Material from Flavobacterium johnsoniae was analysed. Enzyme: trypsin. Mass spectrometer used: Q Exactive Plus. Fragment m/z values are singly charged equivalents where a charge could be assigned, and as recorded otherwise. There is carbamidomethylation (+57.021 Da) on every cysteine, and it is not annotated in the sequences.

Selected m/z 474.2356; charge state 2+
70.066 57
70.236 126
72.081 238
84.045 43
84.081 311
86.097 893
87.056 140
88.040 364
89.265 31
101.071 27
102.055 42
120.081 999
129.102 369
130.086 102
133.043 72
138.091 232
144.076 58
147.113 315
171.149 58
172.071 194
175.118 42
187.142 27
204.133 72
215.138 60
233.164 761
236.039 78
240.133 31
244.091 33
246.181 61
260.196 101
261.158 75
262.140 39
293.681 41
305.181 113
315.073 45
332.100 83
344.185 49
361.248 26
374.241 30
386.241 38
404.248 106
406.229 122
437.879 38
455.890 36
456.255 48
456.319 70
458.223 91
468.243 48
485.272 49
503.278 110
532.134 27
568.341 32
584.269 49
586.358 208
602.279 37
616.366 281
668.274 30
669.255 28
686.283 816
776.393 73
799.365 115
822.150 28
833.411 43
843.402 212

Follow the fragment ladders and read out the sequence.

The precursor appears at m/z 474.2356 with charge 2+; its neutral mass is 946.457 Da.

y fragments, read from the C-terminus, starting with one water and one proton (19.018):
y1 147.113: +128.095 = K
y2 260.196: +113.083 = L/I
y3 374.241: +114.045 = N
y4 503.278: +129.037 = E
y5 616.366: +113.088 = L/I
y6 776.393: +160.027 = C(+57.02)
y7 833.411: +57.018 = G
Gap between the last y ion and the whole peptide (MH+): 114.05 = N

b series, reading in from the N-terminus, initial value a proton (1.007):
b2 172.071: +171.064 = maybe G + N; order not shown
b3 332.100: +160.029 = C(+57.02)

Match: NGCIENLK, calculated mass 946.454 Da. The mass differences alone cannot distinguish L from I.

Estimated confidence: confident
What each peak is: 84.045 immonium E-H2O, 84.081 immonium K-NH3, 86.097 immonium L/I, 87.056 a1, 102.055 immonium E, 129.102 y1-H2O, 130.086 y1-NH3, 133.043 immonium C(cam), 144.076 a2, 147.113 y1, 172.071 b2, 260.196 y2, 315.073 b3-NH3, 332.100 b3, 374.241 y3, 485.272 y4-H2O, 503.278 y4, 616.366 y5, 776.393 y6, 833.411 y7